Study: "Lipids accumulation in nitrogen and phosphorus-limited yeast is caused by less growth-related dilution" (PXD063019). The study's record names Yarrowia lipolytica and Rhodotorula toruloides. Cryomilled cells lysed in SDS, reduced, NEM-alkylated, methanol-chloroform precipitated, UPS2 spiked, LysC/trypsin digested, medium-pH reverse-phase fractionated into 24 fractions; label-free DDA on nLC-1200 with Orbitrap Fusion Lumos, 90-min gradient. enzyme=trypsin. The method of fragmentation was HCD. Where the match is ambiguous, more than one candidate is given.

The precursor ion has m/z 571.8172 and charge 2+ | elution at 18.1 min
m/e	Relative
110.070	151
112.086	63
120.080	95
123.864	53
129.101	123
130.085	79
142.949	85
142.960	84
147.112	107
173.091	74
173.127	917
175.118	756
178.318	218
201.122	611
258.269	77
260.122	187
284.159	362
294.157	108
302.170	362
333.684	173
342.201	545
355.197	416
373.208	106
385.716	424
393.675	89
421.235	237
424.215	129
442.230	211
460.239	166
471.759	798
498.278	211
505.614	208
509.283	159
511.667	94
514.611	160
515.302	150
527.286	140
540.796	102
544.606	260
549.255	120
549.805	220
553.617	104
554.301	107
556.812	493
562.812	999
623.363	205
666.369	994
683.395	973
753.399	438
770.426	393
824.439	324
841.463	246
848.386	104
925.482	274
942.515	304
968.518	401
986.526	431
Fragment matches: 175.118 [y_1]; 515.302 [y_4]; 683.395 [y_6]; 342.201 [y_6^2]; 770.426 [y_7]; 385.716 [y_7^2]; 841.463 [y_8]; 421.235 [y_8^2]; 942.515 [y_9]; 471.759 [y_9^2]; 201.122 [b_2]; 302.170 [b_3]; 373.208 [b_4]; 460.239 [b_5]; 968.518 [b_10]; 498.278 [y_4-17]; 666.369 [y_6-17]; 333.684 [y_6-17^2]; 753.399 [y_7-17]; 824.439 [y_8-17]; 925.482 [y_9-17]; 284.159 [b_3-18]; 355.197 [b_4-18]; 442.230 [b_5-18]; 173.127 [a_2]; 562.812 [precursor-18^2]; 173.091 [int(TA)]; 260.122 [int(TAS)]; 509.283 [int(PAPSR)]; 112.086 [imm R-17]
Suggested sequence: SLTASPAPSRR
P(correct): 0.99
Modified residues: none; Precursor mass error: -0.5 ppm; Bonds covered: 6 of 10; Residues whose order the peaks leave open: S1-L2, P6-A7, P8-R10